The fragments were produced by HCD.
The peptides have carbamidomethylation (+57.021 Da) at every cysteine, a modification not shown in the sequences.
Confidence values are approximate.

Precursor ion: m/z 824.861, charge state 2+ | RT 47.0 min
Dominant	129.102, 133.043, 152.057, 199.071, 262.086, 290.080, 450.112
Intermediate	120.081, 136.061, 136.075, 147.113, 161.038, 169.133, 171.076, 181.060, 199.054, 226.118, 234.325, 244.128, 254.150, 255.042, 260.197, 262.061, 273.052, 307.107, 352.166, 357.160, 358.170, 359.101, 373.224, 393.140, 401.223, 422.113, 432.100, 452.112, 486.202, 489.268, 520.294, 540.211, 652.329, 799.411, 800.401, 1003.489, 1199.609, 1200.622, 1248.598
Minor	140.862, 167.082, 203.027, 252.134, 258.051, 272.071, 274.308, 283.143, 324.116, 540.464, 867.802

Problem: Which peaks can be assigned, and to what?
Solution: 260.197 y2 +KL, 489.268 y4 +ND, 652.329 y5 +Y, 1003.489 y8 +GFF, 1199.609 y10 +PV, 290.080 b2 +CE, 450.112 b3 +C, 272.071 b2-H2O, 432.100 b3-H2O, 133.043 a1, 262.086 a2, 422.113 a3, 244.128 internal-DK, 254.150 internal-PVG, 352.166 internal-GFF, 357.160 internal-CPV, 358.170 internal-NDK, 393.140 internal-YND, 486.202 internal-ECPV, 540.211 internal-FYND, 120.081 F immonium, 136.075 Y immonium, 1200.622 y10 M+1

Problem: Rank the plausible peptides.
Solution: CECPVGFFYNDKL
P(correct): 99%

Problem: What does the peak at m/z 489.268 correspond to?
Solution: What appears at m/z 489.268 is y4, namely the last 4 residues (NDKL), charge 1+.

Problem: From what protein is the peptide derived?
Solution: Fibrillin-1 (FBN1, P35555), residues 1791 to 1803.